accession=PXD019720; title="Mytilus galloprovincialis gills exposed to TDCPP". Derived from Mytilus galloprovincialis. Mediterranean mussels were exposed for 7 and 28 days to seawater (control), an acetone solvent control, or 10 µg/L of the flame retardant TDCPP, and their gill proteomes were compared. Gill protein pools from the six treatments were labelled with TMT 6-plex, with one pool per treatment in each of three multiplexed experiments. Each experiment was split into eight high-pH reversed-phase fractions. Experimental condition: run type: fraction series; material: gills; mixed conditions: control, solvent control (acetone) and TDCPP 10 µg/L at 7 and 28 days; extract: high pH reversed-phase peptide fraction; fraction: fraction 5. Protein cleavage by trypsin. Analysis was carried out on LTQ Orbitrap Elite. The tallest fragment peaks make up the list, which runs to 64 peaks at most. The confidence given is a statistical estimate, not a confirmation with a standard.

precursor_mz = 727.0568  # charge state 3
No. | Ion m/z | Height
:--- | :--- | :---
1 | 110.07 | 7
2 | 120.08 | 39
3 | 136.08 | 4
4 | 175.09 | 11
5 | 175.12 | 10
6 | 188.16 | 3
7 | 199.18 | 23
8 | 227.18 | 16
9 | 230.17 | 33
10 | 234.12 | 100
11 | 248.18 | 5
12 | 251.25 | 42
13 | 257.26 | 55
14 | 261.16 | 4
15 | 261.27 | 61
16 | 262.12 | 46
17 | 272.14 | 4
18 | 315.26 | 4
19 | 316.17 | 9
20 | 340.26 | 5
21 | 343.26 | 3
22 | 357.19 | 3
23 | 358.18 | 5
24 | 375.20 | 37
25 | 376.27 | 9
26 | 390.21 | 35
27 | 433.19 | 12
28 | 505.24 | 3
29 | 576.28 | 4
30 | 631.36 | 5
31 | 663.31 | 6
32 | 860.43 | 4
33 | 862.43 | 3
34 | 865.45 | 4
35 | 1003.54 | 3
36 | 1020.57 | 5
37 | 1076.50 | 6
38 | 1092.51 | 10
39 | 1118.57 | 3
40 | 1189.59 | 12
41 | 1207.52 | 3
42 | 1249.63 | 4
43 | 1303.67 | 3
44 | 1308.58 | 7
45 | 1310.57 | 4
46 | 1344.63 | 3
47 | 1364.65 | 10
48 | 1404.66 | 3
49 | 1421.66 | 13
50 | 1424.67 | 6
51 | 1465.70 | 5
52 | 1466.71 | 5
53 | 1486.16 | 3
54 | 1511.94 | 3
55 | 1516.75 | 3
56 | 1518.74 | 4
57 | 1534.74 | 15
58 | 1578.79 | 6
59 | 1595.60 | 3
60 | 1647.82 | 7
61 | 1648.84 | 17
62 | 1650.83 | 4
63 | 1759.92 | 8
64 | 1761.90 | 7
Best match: NFILLLTDNDK[+229.1629]SADTNR
Est. probability: 99%
Competing matches: none close
Chemical formula: C91[13C]4H156N25[15N]O32
Share of listed intensity explained: 53%
Bond coverage: 12 of 16
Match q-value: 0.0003
Source protein: Collagen, type VI, alpha (MGAL_10B022863, A0A8B6H779)
Taxon: Mytilus galloprovincialis
Observed mass: 2178.149 Da
Matched peaks: y1 at 175.12; y3 at 390.21; y4 at 505.24; y5 at 576.28; y6 at 663.31; y7 at 1020.57; y9 at 1249.63; y10 at 1364.65; y11 at 1465.70; y12 at 1578.79; b2 at 262.12; b3 at 375.20; y2-NH3 at 272.14; y7-NH3 at 1003.54; y8-NH3 at 1118.57; b3-H2O at 357.19; b3-NH3 at 358.18; a2 at 234.12; internal IL-CO at 199.18; internal IL at 227.18; internal FI at 261.16; internal ILL at 340.26; internal DK[+229.1629]SA at 631.36; Imm-F at 120.08; cleaved tag at 230.17; y11 13C at 1466.71